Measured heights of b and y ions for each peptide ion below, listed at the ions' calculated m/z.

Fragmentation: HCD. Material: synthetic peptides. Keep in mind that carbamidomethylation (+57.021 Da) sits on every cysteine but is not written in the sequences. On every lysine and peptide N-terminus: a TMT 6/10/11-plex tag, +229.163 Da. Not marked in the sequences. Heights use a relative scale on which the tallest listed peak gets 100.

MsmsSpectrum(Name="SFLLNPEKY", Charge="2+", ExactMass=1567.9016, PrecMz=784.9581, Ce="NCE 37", productMz=[317.202, 383.221, 464.271, 539.339, 577.355, 668.382, 690.439, 694.421, 765.434, 804.482, 879.477, 901.534, 992.561, 1030.577, 1105.646, 1252.714], ab=[33, 1, 55, 33, 80, 6, 56, 15, 100, 62, 36, 2, 19, 9, 9, 6], assignment=["b1", "y4 2+", "b2", "y2", "b3", "y3", "b4", "b8 2+", "y4", "b5", "y5", "b6", "y6", "b7", "y7", "y8"])

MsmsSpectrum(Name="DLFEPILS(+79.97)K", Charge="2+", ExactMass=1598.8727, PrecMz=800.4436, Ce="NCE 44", productMz=[345.197, 376.276, 458.281, 605.350, 734.392, 831.445, 944.529], ab=[100, 25, 57, 48, 47, 15, 8], assignment=["b1", "y1", "b2", "b3", "b4", "b5", "b6"])

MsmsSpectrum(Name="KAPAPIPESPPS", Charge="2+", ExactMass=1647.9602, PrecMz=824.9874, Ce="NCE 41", productMz=[203.103, 300.155, 387.187, 518.850, 587.428, 613.283, 631.897, 658.465, 755.518, 826.555, 923.608, 1036.692, 1262.787], ab=[94, 100, 6, 26, 58, 1, 4, 41, 5, 29, 3, 10, 2], assignment=["y2", "y3", "y4", "b6 2+", "b1", "y6", "b8 2+", "b2", "b3", "b4", "b5", "b6", "b8"])

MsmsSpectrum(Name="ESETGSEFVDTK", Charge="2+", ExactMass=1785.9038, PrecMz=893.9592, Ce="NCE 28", productMz=[359.213, 376.276, 446.245, 477.323, 575.287, 592.350, 676.335, 691.419, 733.357, 820.389, 838.487, 949.431, 967.530, 1054.562, 1096.500, 1111.583, 1195.568, 1212.631, 1310.595, 1341.674, 1411.643, 1428.706], ab=[18, 13, 7, 100, 17, 15, 10, 8, 5, 5, 15, 22, 3, 2, 8, 9, 8, 13, 55, 4, 4, 12], assignment=["b1", "y1", "b2", "y2", "b3", "y3", "b4", "y4", "b5", "b6", "y5", "b7", "y6", "y7", "b8", "y8", "b9", "y9", "b10", "y10", "b11", "y11"])

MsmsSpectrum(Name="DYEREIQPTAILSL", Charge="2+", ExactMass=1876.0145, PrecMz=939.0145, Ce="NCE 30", productMz=[219.134, 332.218, 345.197, 582.298, 630.825, 637.303, 681.349, 714.440, 716.867, 773.409, 829.951, 873.467, 922.447, 1035.531, 1163.589, 1240.726, 1361.690, 1432.727, 1532.832, 1545.811], ab=[8, 3, 6, 8, 2, 2, 14, 7, 58, 100, 80, 37, 1, 3, 13, 2, 1, 5, 2, 4], assignment=["y2", "y3", "b1", "b7 2+", "b8 2+", "b3", "b9 2+", "y7", "b10 2+", "b11 2+", "b12 2+", "b13 2+", "b5", "b6", "b7", "y11", "b9", "b10", "y13", "b11"])

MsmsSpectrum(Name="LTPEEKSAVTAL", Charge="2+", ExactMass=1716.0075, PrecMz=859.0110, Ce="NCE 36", productMz=[132.102, 203.139, 304.187, 343.254, 444.302, 578.853, 622.369, 657.887, 670.397, 707.421, 757.945, 793.464, 799.440, 918.582, 1047.625, 1273.720, 1374.768], ab=[1, 5, 3, 86, 78, 18, 42, 100, 12, 74, 58, 34, 16, 12, 8, 37, 16], assignment=["y1", "y2", "y3", "b1", "b2", "b6 2+", "b7 2+", "b8 2+", "b4", "b9 2+", "b10 2+", "b11 2+", "b5", "y7", "y8", "y10", "y11"])

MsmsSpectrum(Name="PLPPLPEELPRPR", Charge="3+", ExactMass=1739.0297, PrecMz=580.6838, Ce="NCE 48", productMz=[175.119, 263.166, 272.172, 319.708, 327.223, 440.307, 497.277, 525.326, 537.360, 638.410, 707.414, 747.497, 767.452, 993.548], ab=[7, 2, 9, 2, 4, 100, 3, 4, 2, 2, 2, 2, 1, 3], assignment=["y1", "y4 2+", "y2", "y5 2+", "b1", "b2", "y8 2+", "y4", "b3", "y5", "y12 2+", "b5", "y6", "y8"])

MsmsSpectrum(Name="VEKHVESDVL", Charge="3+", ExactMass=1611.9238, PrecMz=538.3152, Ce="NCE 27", productMz=[132.102, 231.170, 476.803, 526.337, 590.858, 634.374, 691.888, 741.422], ab=[14, 11, 17, 22, 19, 6, 100, 31], assignment=["y1", "y2", "b4 2+", "b5 2+", "b6 2+", "b7 2+", "b8 2+", "b9 2+"])

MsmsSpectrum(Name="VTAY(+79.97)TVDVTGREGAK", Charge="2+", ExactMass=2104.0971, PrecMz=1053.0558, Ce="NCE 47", productMz=[329.239, 376.276, 430.286, 447.313, 501.323, 504.334, 633.377, 744.353, 789.478, 845.401, 846.500, 947.547, 1046.616, 1059.496, 1161.642], ab=[100, 53, 71, 13, 45, 40, 16, 14, 6, 9, 15, 8, 42, 13, 7], assignment=["b1", "y1", "b2", "y2", "b3", "y3", "y4", "b4", "y5", "b5", "y6", "y7", "y8", "b7", "y9"])

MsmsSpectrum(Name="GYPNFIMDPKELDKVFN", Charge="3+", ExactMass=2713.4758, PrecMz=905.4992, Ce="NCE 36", productMz=[133.061, 287.192, 450.255, 661.351, 736.456, 774.464, 808.419, 811.444, 831.977, 851.482, 875.966, 897.497, 921.503, 964.567, 990.021, 1052.544, 1133.121, 1167.571], ab=[3, 13, 34, 9, 16, 100, 12, 2, 3, 2, 3, 2, 7, 3, 10, 3, 3, 40], assignment=["y1", "b1", "b2", "b4", "y4", "y9 2+", "b5", "b10 2+", "y10 2+", "y5", "b11 2+", "y11 2+", "b6", "y6", "b13 2+", "b7", "y15 2+", "b8"])

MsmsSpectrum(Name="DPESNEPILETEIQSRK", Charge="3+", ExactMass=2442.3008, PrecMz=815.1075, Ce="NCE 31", productMz=[345.197, 771.956, 901.410, 1050.063], ab=[75, 25, 25, 100], assignment=["b1", "y11 2+", "b6", "y16 2+"])

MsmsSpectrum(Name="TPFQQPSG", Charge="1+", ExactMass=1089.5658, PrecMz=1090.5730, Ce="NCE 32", productMz=[163.071, 260.124, 331.218, 388.183, 428.271, 516.241, 575.339, 703.398, 760.362, 831.456, 928.509, 1015.541], ab=[5, 13, 74, 6, 1, 2, 31, 85, 29, 100, 2, 4], assignment=["y2", "y3", "b1", "y4", "b2", "y5", "b3", "b4", "y7", "b5", "b6", "b7"])

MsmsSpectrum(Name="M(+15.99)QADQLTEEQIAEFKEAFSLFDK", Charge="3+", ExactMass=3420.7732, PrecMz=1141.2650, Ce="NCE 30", productMz=[376.276, 377.206, 491.303, 505.264, 576.301, 638.371, 691.328, 751.455, 771.950, 819.387, 838.487, 845.484, 910.006, 932.471, 945.524, 985.556, 1002.066, 1033.519, 1056.593, 1066.096, 1119.080, 1130.617, 1162.561, 1183.601, 1185.635, 1195.138, 1219.120, 1245.662, 1291.604, 1292.654, 1302.204, 1336.170, 1366.233, 1392.712, 1423.747, 1459.265, 1523.295, 1523.760], ab=[100, 11, 14, 6, 8, 17, 26, 4, 5, 8, 21, 23, 7, 14, 17, 14, 5, 8, 23, 13, 12, 13, 6, 18, 16, 10, 12, 18, 7, 14, 7, 6, 31, 4, 10, 8, 5, 26], assignment=["y1", "b1", "y2", "b2", "b3", "y3", "b4", "y4", "y9 2+", "b5", "y5", "y10 2+", "y11 2+", "b6", "y12 2+", "y6", "y13 2+", "b7", "y7", "y14 2+", "b15 2+", "y15 2+", "b8", "b16 2+", "y8", "y16 2+", "b17 2+", "y17 2+", "b9", "b18 2+", "y18 2+", "b19 2+", "y19 2+", "b20 2+", "y20 2+", "y21 2+", "y22 2+", "b22 2+"])